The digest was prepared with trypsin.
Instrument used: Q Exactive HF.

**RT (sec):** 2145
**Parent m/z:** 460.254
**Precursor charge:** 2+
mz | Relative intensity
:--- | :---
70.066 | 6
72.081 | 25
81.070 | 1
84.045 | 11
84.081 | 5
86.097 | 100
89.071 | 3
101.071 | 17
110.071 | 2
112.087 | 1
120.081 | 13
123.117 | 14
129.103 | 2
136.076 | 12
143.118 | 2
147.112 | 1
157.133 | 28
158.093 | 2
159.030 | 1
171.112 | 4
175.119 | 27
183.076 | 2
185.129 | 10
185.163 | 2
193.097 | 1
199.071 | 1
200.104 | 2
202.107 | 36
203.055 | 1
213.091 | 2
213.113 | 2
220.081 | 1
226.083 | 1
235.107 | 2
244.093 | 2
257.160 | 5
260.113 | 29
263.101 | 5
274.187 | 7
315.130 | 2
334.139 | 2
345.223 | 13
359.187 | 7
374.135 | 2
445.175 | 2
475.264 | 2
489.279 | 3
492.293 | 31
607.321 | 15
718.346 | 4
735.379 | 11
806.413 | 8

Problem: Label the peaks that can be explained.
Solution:
175.12 → y1+ +R
274.19 → y2+ +V
345.22 → y3+ +A
492.29 → y4+ +F
607.32 → y5+ +D
735.38 → y6+ +Q
806.41 → y7+ +A
185.13 → b2+ +LA
158.09 → y1-NH3+
257.16 → y2-NH3+
475.26 → y4-NH3+
718.35 → y6-NH3+
359.19 → y6-H2O++
157.13 → a2+
143.12 → internal AV-CO
171.11 → internal AV
200.10 → internal AQ
235.11 → internal DF-CO
244.09 → internal QD
263.10 → internal DF
315.13 → internal AQD
334.14 → internal DFA
72.08 → imm(V)
84.05 → imm(Q-NH3)
86.10 → imm(L/I)
101.07 → imm(Q)
112.09 → imm(R-NH3)
120.08 → imm(F)

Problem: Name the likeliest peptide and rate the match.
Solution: LAQDFAVR
Chance of being right: 0.99
Next best: -